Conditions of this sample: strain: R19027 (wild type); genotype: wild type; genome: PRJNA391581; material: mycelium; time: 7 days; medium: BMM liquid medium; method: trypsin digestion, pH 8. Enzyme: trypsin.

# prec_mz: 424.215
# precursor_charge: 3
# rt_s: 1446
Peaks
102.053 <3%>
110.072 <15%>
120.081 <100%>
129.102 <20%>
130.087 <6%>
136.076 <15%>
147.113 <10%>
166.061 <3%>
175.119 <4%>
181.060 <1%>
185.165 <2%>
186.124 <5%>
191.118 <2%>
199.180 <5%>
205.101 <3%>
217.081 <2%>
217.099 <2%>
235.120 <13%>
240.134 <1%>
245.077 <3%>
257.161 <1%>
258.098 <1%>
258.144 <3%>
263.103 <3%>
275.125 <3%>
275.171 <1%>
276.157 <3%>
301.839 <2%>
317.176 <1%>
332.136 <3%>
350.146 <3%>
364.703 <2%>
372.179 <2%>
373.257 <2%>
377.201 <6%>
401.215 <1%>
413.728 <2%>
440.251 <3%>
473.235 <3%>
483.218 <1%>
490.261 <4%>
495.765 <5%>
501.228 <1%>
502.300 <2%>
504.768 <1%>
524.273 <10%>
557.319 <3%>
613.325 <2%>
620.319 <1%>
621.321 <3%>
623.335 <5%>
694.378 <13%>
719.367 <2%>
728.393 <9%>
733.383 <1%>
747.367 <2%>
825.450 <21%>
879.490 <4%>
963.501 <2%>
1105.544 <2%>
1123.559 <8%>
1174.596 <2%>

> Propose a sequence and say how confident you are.
FDEGKAVFTEK
Confidence: 99%

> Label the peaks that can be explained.
y1	147.113
y2	276.157
y3	377.201
y4	524.273
y5	623.335
y6	694.378
y8	879.490
y8^2	440.251
y9^2	504.768
y10	1123.559
b2	263.103
b7	747.367
y1-H2O	129.102
y1-NH3	130.087
y2-H2O	258.144
y9-H2O^2	495.765
y10-H2O	1105.544
internal GK	186.124
internal DE-CO	217.081
internal DE	245.077
internal GKA	257.161
imm(F)	120.081